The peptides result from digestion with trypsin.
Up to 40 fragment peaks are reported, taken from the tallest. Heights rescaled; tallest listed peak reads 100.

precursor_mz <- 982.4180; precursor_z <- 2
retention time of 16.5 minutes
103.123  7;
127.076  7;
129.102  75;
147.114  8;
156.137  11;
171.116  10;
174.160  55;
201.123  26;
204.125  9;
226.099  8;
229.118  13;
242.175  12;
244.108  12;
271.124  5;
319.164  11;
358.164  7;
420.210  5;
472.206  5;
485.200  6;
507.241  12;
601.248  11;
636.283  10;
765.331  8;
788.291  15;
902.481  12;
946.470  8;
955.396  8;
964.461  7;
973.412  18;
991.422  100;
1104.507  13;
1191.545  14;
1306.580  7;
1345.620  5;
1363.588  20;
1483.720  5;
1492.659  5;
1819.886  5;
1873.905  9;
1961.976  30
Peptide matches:
1. DIENEGDSLPEEESTN[+0.9840]GK - 95%
PTMs: deamidation on N16
Theoretical neutral mass: 1962.8178 Da
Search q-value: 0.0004
Precursor neutral mass: 1962.821 Da
Peak identities:
103.123  7 unknown;
127.076  7 unknown;
129.102  75 y1-H2O;
147.114  8 y1;
156.137  11 unknown;
171.116  10 unknown;
174.160  55 unknown;
201.123  26 a2;
204.125  9 unknown;
226.099  8 unknown;
229.118  13 b2;
242.175  12 unknown;
244.108  12 unknown;
271.124  5 unknown;
319.164  11 y3;
358.164  7 b3;
420.210  5 y4;
472.206  5 b4;
485.200  6 unknown;
507.241  12 y5;
601.248  11 b5;
636.283  10 y6;
765.331  8 y7;
788.291  15 unknown;
902.481  12 unknown;
946.470  8 unknown;
955.396  8 b9-H2O;
964.461  7 unknown;
973.412  18 b9;
991.422  100 y9;
1104.507  13 y10;
1191.545  14 y11;
1306.580  7 y12;
1345.620  5 unknown;
1363.588  20 y13;
1483.720  5 unknown;
1492.659  5 unknown;
1819.886  5 unknown;
1873.905  9 unknown;
1961.976  30 unknown